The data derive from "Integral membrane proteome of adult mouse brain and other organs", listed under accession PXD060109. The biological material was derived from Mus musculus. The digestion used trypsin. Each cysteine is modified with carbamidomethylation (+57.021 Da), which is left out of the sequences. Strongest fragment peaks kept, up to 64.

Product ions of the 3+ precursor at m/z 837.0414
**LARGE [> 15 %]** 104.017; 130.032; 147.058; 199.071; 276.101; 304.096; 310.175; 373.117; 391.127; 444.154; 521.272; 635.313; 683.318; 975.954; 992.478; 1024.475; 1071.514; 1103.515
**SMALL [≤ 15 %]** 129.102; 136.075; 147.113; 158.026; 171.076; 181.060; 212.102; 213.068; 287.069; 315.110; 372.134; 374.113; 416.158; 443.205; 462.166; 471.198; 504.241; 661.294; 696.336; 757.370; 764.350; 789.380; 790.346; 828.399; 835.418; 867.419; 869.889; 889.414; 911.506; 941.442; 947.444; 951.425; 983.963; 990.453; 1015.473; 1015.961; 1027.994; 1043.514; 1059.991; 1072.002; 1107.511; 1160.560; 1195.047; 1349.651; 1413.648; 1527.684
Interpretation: CE(+14.02)SAPGCGVWQRPM(+15.99)IDNPNYK
Confidence: 70%
Lower-ranked matches: CE(+14.02)SAPGCGVWQRP(+15.99)MIDNPNYK (20%)
From protein: Calnexin (Canx, P35564); Protein positions: 361-381; Species: Mus musculus
Assigned peaks, taking the likeliest candidate: y1 at 147.113; y2 at 310.175; y4 at 521.272; y5 at 635.313; y9 at 1107.511; y11(2+) at 696.336; y12(2+) at 789.380; y14(2+) at 867.419; y15(2+) at 947.444; y16(2+) at 975.954; y17(2+) at 1024.475; y18(2+) at 1059.991; y19(2+) at 1103.515; b2 at 304.096; b3 at 391.127; b4 at 462.166; y1-18 at 129.102; y4-17 at 504.241; y9-64 at 1043.514; y17-64(2+) at 992.478; y17-18(2+) at 1015.473; y17-17(2+) at 1015.961; y18-64(2+) at 1027.994; y19-64(2+) at 1071.514; b3-18 at 373.117; b4-18 at 444.154; a2 at 276.101; int. NP at 212.102; int. PGC at 315.110; int. PGCG at 372.134; int. PGCGV at 471.198; immonium Y at 136.075